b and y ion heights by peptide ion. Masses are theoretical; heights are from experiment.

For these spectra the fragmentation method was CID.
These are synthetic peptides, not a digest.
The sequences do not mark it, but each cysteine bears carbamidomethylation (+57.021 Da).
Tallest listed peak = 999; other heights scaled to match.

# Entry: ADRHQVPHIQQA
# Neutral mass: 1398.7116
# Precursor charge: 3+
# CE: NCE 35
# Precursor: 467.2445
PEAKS
#1 pk 172.090 1 [b3^2+]
#2 pk 187.071 3 [b2]
#3 pk 218.114 57 [y2]
#4 pk 240.619 22 [b4^2+]
#5 pk 304.649 142 [b5^2+]
#6 pk 343.172 11 [b3]
#7 pk 346.172 24 [y3]
#8 pk 347.188 10 [y6^2+]
#9 pk 354.183 425 [b6^2+]
#10 pk 402.709 17 [b7^2+]
#11 pk 459.256 51 [y4]
#12 pk 471.239 122 [b8^2+]
#13 pk 480.231 77 [b4]
#14 pk 527.781 295 [b9^2+]
#15 pk 591.810 999 [b10^2+]
#16 pk 596.315 2 [y5]
#17 pk 607.331 13 [y10^2+]
#18 pk 608.290 30 [b5]
#19 pk 655.839 881 [b11^2+]
#20 pk 664.845 78 [y11^2+]
#21 pk 693.368 85 [y6]
#22 pk 707.358 70 [b6]
#23 pk 792.436 7 [y7]
#24 pk 804.411 2 [b7]
#25 pk 920.495 1 [y8]
#26 pk 941.470 5 [b8]
#27 pk 1054.554 1 [b9]

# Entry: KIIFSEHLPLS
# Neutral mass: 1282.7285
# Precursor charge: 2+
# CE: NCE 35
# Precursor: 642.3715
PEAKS
#1 pk 219.134 23 [y2]
#2 pk 242.186 15 [b2]
#3 pk 295.189 8 [b5^2+]
#4 pk 316.187 236 [y3]
#5 pk 348.190 30 [y6^2+]
#6 pk 355.270 27 [b3]
#7 pk 428.240 34 [b7^2+]
#8 pk 429.271 46 [y4]
#9 pk 465.240 5 [y8^2+]
#10 pk 484.782 49 [b8^2+]
#11 pk 502.339 53 [b4]
#12 pk 533.308 273 [b9^2+]
#13 pk 566.330 62 [y5]
#14 pk 578.324 25 [y10^2+]
#15 pk 589.850 999 [b10^2+]
#16 pk 695.372 26 [y6]
#17 pk 718.413 34 [b6]
#18 pk 782.404 64 [y7]
#19 pk 855.472 96 [b7]
#20 pk 929.473 92 [y8]
#21 pk 968.556 683 [b8]
#22 pk 1042.557 124 [y9]
#23 pk 1065.609 54 [b9]
#24 pk 1155.641 75 [y10]
#25 pk 1178.693 16 [b10]

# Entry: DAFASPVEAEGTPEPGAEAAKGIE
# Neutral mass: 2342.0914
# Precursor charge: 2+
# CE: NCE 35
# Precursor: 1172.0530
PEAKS
#1 pk 334.140 7 [b3]
#2 pk 405.177 19 [b4]
#3 pk 446.261 52 [y4]
#4 pk 492.209 50 [b5]
#5 pk 517.298 43 [y5]
#6 pk 584.796 4 [y12^2+]
#7 pk 588.335 64 [y6]
#8 pk 589.262 19 [b6]
#9 pk 635.320 3 [y13^2+]
#10 pk 688.330 41 [b7]
#11 pk 717.378 49 [y7]
#12 pk 728.352 9 [y15^2+]
#13 pk 788.415 29 [y8]
#14 pk 817.373 80 [b8]
#15 pk 828.392 9 [y17^2+]
#16 pk 845.436 18 [y9]
#17 pk 877.926 7 [y18^2+]
#18 pk 888.410 92 [b9]
#19 pk 926.452 233 [y19^2+]
#20 pk 942.489 999 [y10]
#21 pk 969.968 151 [y20^2+]
#22 pk 1005.487 107 [y21^2+]
#23 pk 1013.474 5 [b21^2+]
#24 pk 1017.452 177 [b10]
#25 pk 1041.984 72 [b22^2+]
#26 pk 1071.532 33 [y11]
#27 pk 1074.474 74 [b11]
#28 pk 1079.021 121 [y22^2+]
#29 pk 1098.526 699 [b23^2+]
#30 pk 1114.540 114 [y23^2+]
#31 pk 1175.521 80 [b12]
#32 pk 1269.632 127 [y13]
#33 pk 1272.574 8 [b13]
#34 pk 1326.654 411 [y14]
#35 pk 1401.617 256 [b14]
#36 pk 1455.696 155 [y15]
#37 pk 1498.670 3 [b15]
#38 pk 1526.733 189 [y16]
#39 pk 1555.691 5 [b16]
#40 pk 1626.728 32 [b17]
#41 pk 1655.776 141 [y17]
#42 pk 1754.844 12 [y18]
#43 pk 1755.771 43 [b18]
#44 pk 1826.808 31 [b19]
#45 pk 1851.897 194 [y19]
#46 pk 1897.845 52 [b20]
#47 pk 1938.929 48 [y20]